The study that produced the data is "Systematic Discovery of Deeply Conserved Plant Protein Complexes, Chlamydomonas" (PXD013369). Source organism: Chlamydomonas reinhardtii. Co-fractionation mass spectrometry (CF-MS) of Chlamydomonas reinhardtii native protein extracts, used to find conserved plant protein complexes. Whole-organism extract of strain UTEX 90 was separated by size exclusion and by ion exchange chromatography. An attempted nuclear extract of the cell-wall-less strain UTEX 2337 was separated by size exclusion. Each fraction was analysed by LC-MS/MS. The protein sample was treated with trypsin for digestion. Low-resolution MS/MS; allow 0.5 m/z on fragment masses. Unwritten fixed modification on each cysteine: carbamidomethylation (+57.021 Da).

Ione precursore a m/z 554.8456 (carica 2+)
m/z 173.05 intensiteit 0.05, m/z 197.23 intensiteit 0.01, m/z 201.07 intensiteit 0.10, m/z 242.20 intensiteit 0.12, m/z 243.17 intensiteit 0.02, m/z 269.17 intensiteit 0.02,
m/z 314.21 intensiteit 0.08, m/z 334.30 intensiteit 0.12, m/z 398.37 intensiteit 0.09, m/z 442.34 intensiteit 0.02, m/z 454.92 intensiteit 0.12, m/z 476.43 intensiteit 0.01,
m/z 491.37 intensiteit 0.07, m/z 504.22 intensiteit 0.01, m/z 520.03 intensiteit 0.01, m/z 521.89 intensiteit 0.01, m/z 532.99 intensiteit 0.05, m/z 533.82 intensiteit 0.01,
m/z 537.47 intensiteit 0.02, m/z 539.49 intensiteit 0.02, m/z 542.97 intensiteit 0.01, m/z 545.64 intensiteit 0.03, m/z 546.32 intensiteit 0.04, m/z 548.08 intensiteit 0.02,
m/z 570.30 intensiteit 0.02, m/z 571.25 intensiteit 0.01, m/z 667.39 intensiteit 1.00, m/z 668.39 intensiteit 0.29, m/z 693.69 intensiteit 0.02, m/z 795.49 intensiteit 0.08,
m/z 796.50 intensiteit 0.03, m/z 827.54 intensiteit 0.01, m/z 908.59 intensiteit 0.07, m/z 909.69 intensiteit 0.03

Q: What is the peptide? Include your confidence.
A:
#1 TVLKPPQVAR 99%

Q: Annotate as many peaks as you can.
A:
* 173.05 = a2
* 201.07 = b2
* 314.21 = b3
* 334.30 = y6^2
* 398.37 = y7^2
* 442.34 = b4
* 454.92 = y8^2
* 570.30 = y5
* 667.39 = y6
* 668.39 = y6+i
* 795.49 = y7
* 796.50 = y7+i
* 908.59 = y8
* 909.69 = y8+i

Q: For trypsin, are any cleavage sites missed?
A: No.

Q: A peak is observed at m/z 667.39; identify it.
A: m/z 667.39: y6, the last 6 residues (PPQVAR), charge 1+.

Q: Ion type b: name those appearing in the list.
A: b2, b3 and b4.